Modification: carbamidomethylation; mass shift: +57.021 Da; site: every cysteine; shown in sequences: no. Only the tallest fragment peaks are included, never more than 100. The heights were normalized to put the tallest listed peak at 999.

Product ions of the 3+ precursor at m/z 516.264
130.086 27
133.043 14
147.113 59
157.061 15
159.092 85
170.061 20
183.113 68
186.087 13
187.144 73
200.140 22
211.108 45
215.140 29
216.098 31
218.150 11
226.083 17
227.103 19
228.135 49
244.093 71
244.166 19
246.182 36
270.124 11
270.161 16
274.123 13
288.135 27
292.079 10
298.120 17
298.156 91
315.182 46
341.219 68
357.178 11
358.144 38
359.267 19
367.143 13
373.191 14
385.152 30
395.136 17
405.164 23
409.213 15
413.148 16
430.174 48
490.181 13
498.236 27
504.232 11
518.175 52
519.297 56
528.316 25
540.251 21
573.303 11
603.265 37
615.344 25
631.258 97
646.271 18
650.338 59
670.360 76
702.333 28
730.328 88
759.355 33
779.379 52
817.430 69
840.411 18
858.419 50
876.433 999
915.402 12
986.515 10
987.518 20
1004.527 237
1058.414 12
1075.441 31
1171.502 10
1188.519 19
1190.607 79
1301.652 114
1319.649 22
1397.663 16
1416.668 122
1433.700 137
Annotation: {"130.086": "y1-NH3", "133.043": "imm(C(cam))", "147.113": "y1", "159.092": "imm(W)", "200.140": "a2", "211.108": "b2-NH3", "216.098": "NE-CO internal", "226.083": "NE-H2O internal", "227.103": "PE internal", "228.135": "b2", "244.093": "NE internal", "246.182": "y2", "274.123": "CL internal", "292.079": "MC internal", "315.182": "WK internal", "357.178": "b3", "358.144": "PEM internal", "359.267": "y3", "373.191": "CLV internal", "405.164": "MCL internal", "430.174": "NEW internal", "504.232": "MCLV internal", "518.175": "PEMC internal", "519.297": "y4", "631.258": "PEMCL internal", "650.338": "y5", "730.328": "PEMCLV internal", "779.379": "y6", "858.419": "y7-H2O", "876.433": "y7", "986.515": "y8-H2O", "1004.527": "y8", "1171.502": "b9-NH3", "1188.519": "b9", "1190.607": "y9", "1319.649": "y10", "1416.668": "y11-NH3", "1433.700": "y11"}
Best hit: LNEWKPEMCLVK
Chance of being right: 0.99
Runners-up: n/a
Molecular formula: C69H111N17O19S2
Calculated mass: 1545.7684 Da
Backbone bonds with an ion: 11 of 11
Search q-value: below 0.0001
From protein: Uncharacterized protein (g.21967, A0A1B6GLW6)
Residues: 417-428
Probably mixed in: TIFPTMPPK, charge 2, m/z 516.28; its peaks: b2 215.140, y2 244.166, y3 341.219, y5 573.303, y6 670.360, y7 817.430

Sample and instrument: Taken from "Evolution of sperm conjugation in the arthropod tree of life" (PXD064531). Sample conditions: organism: Cuerna striata; material: spermatostyles (pooled from several males); extract: SDS-PAGE gel slice, in-gel tryptic digest; fraction: gel slice 3. Digestion enzyme: trypsin. What were the spectra measured on? Orbitrap Fusion Lumos.